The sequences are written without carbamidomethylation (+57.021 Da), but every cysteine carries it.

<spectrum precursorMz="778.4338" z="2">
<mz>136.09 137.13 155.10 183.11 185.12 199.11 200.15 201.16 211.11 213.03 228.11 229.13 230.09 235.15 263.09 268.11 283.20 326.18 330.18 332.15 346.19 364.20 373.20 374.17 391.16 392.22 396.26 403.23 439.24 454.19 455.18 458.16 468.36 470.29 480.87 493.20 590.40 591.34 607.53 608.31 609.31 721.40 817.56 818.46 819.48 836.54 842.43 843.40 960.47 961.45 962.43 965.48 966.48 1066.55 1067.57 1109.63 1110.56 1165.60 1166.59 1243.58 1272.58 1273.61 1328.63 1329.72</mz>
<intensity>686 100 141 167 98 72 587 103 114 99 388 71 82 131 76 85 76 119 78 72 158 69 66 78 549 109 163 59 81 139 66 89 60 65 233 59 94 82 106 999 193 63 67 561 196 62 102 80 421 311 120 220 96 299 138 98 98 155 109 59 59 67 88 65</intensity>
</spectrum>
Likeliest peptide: NLYVTFPIPDLQK(+8.01)
Probability correct: 0.99
Theoretical neutral mass: 1554.8537 Da
Precursor mass error: -0.4 ppm
Explained intensity: 61%
Bonds covered: 9 of 12
From protein: Insulin-degrading enzyme (IDE, P14735)
Position in protein: 312-324
Observed mass: 1554.853 Da
Residues whose order the peaks leave open: N1-L2, P7-I8, P9-D10
Assignments:
mz,ion
136.09,imm Y
155.10,y1
200.15,a2
211.11,b2-NH3
228.11,b2
283.20,y2
373.20,b3-H2O
374.17,b3-NH3
391.16,b3
392.22,b3 isotope
396.26,y3
493.20,y4-H2O
590.40,y5-H2O
608.31,y5
609.31,y5 isotope
818.46,y7
819.48,y7 isotope
965.48,y8
966.48,y8 isotope
1066.55,y9
1067.57,y9 isotope
1165.60,y10
1166.59,y10 isotope
1273.61,b11
1328.63,y11
1329.72,y11 isotope

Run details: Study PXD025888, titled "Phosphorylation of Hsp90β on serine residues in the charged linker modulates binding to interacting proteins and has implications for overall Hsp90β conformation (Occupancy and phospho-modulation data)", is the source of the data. Species sampled: Homo sapiens. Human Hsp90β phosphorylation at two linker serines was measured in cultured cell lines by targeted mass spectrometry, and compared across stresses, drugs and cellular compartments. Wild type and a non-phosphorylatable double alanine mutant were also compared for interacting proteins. Instrument of acquisition: Orbitrap Fusion. MS2 resolution: low (0.5 m/z tolerance).